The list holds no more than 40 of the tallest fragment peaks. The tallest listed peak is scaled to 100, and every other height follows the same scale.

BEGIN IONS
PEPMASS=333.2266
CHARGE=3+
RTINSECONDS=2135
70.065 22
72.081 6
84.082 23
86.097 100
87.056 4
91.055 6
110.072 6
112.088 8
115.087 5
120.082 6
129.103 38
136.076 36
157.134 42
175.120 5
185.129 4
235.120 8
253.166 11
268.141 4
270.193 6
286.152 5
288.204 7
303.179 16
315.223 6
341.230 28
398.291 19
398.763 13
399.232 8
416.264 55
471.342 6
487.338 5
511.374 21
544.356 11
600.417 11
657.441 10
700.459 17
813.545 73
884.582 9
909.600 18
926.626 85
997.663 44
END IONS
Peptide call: ALRLKQRL, probability 0.99
Modified residues: none; Monoisotopic mass: 996.6556 Da; Mass error: +2.3 ppm; Backbone bonds with an ion: 6 of 7; Protein match: E3 ubiquitin-protein ligase HERC2 (HERC2, O95714); Taxon: Homo sapiens
Marked peaks:
- 288.204: y2
- 416.264: y3
- 544.356: y4
- 657.441: y5
- 813.545: y6
- 926.626: y7
- 185.129: b2
- 341.230: b3
- 270.193: y2-H2O
- 399.232: y3-NH3
- 398.763: y6-NH3++
- 909.600: y7-NH3
- 157.134: a2
- 997.663: p
- 398.291: RLK internal
- 511.374: LRLK internal
- 84.082: Imm-K-NH3
- 86.097: Imm-L/I
- 112.088: Imm-R-NH3

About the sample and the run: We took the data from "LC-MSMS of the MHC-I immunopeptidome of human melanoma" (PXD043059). The origin of the sample is Homo sapiens. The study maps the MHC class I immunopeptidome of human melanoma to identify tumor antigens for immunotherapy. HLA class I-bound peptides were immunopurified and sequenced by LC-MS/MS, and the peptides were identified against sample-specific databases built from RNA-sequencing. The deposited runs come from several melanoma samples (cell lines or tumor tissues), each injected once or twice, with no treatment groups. The peptides were analyzed without enzymatic digestion. Acquired on orbitrap.